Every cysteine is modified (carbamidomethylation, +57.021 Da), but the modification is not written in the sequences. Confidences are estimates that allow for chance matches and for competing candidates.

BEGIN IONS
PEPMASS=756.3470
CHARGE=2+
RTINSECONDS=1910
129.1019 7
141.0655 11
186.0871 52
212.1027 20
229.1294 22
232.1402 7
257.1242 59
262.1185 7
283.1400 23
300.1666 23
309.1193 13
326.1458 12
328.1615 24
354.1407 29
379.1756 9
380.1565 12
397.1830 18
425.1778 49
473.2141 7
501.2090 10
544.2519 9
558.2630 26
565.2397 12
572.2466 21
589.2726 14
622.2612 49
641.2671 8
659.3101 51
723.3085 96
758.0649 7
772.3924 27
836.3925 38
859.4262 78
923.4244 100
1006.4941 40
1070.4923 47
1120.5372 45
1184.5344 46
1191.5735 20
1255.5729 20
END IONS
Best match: GGAAANFSITGGEM[+15.9949]GR
How sure: 0.99
Mods: oxidation on M14
Calculated monoisotopic mass: 1510.6834 Da
Mass error: -2.6 ppm
Bonds covered: 11 of 15
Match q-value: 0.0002
Precursor neutral mass: 1510.679 Da
Order taken from the database: G1-A3, G12-E13, G15-R16
Peak assignments:
y9: 923.4244
y7: 723.3085
y9-CH4SO: 859.4262
b4: 257.1242
b3: 186.0871
y7-CH4SO: 659.3101
y6: 622.2612
b6-NH3: 425.1778
y10: 1070.4923
y11: 1184.5344
y11-CH4SO: 1120.5372
y10-CH4SO: 1006.4941
y8: 836.3925
y8-CH4SO: 772.3924
y6-CH4SO: 558.2630
b5: 328.1615
a5: 300.1666
a4: 229.1294
b7-NH3: 572.2466
y12: 1255.5729
y12-CH4SO: 1191.5735
b7: 589.2726
y5: 565.2397
y3: 379.1756
NF internal: 262.1185
y2: 232.1402

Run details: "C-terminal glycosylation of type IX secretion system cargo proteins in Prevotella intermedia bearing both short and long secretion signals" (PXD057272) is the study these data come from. The sample was obtained from Prevotella intermedia ATCC 25611 = DSM 20706. Experimental condition: strain: ATCC 25611; medium: brain-heart infusion and tryptic soy broth with hemin, vitamin K and cysteine; time: 24 h growth. Proteins were digested with trypsin. Instrument: Orbitrap Fusion Lumos; fragmentation: HCD.